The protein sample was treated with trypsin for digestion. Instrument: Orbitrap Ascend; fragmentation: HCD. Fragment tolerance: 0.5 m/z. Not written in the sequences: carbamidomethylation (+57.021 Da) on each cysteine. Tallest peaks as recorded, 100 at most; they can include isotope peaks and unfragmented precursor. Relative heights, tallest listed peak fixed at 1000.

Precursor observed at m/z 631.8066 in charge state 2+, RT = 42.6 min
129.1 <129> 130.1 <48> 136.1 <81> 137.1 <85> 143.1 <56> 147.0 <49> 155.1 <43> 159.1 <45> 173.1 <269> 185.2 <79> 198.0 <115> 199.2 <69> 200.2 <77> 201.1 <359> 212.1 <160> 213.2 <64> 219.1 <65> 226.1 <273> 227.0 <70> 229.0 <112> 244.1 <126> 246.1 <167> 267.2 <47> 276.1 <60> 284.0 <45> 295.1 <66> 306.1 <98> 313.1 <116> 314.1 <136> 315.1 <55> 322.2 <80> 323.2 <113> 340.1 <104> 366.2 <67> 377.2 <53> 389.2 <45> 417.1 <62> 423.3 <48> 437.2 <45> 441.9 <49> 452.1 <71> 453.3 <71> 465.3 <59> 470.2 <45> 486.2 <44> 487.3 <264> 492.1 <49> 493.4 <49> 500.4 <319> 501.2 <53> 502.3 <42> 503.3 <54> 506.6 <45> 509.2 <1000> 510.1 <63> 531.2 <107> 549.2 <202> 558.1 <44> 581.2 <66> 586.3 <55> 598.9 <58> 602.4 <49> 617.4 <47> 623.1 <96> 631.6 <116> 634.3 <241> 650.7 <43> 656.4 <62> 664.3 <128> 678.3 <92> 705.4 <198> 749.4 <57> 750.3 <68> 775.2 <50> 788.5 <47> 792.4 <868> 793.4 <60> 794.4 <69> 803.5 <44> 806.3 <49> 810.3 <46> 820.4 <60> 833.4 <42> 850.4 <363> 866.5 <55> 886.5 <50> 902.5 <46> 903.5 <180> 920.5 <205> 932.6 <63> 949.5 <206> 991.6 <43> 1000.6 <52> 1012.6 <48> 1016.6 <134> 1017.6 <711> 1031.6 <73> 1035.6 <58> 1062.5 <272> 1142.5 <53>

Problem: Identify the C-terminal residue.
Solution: Lysine, symbol K.

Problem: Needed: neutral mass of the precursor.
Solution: From (m/z − 1.00728) × 2 we get 1261.599 Da.

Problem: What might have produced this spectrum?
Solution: MNPQSAFFQGK[Label:13C(6)15N(2)]
Match confidence: almost certain
Competing matches: n/a

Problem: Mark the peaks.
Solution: 155.1: y1; 212.1: y2; 340.1: y3; 487.3: y4; 634.3: y5; 705.4: y6; 792.4: y7; 920.5: y8; 1017.6: y9; 509.2: y9++; 246.1: b2; 137.1: y1-H2O; 322.2: y3-H2O; 323.2: y3-NH3; 617.4: y5-NH3; 902.5: y8-H2O; 903.5: y8-NH3; 1000.6: y9-NH3; 500.4: y9-H2O++; 229.0: b2-NH3; 623.1: precursor-H2O++; 793.4: y7 isotope

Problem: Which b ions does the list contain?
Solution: b2.

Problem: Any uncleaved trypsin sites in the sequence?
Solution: None present.

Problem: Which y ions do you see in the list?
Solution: y1, y2, y3, y4, y5, y6, y7, y8 and y9.